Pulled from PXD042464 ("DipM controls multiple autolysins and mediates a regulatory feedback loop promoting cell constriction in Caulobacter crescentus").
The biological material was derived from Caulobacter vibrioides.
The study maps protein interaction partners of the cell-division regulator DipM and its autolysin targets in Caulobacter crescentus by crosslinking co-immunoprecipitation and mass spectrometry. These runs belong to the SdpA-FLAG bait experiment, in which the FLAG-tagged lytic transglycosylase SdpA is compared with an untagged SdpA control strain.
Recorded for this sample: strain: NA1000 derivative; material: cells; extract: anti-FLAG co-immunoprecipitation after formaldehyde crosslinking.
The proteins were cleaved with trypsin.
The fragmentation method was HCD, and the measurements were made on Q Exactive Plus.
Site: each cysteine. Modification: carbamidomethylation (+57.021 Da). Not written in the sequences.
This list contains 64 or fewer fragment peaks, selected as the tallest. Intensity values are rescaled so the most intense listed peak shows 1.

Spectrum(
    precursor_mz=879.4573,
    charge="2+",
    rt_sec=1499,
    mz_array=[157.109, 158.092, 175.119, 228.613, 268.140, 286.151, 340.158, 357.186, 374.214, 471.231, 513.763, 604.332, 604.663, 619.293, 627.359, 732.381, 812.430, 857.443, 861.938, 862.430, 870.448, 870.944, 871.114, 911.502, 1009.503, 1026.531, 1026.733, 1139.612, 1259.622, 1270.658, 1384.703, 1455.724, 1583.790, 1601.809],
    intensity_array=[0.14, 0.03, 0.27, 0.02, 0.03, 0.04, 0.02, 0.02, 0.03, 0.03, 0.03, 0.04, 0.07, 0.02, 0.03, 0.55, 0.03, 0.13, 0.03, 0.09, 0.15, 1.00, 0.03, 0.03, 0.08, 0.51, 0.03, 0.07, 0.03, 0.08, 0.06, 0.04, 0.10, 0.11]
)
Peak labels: 175.119 [y1 +R] | 374.214 [y3 +AQ] | 619.293 [y5 +MN] | 732.381 [y6 +L] | 1259.622 [y11] | 1601.809 [y14 +QTI] | 627.359 [b5] | 812.430 [b7 +GQ] | 911.502 [b8 +V] | 1026.531 [b9 +D] | 513.763 [b9 2+] | 1139.612 [b10 +L] | 1270.658 [b11 +M] | 1384.703 [b12 +N] | 1455.724 [b13 +A] | 1583.790 [b14 +Q] | 157.109 [y1-H2O] | 158.092 [y1-NH3] | 286.151 [y2-NH3] | 357.186 [y3-NH3] | 471.231 [y4-NH3] | 268.140 [b2-NH3] | 1009.503 [b9-NH3] | 870.448 [p-H2O 2+] | 870.944 [p-NH3 2+]
Best match: RQTIQGQVDLMNAQR, almost certain, 99%
Chemical formula: C71H124N26O24S; Intensity explained: 89%; Cleavages seen: 11 of 14; Taxon: Caulobacter vibrioides; Measured neutral mass: 1756.900 Da; Residues whose order the peaks leave open: Q2-I4, G6-Q7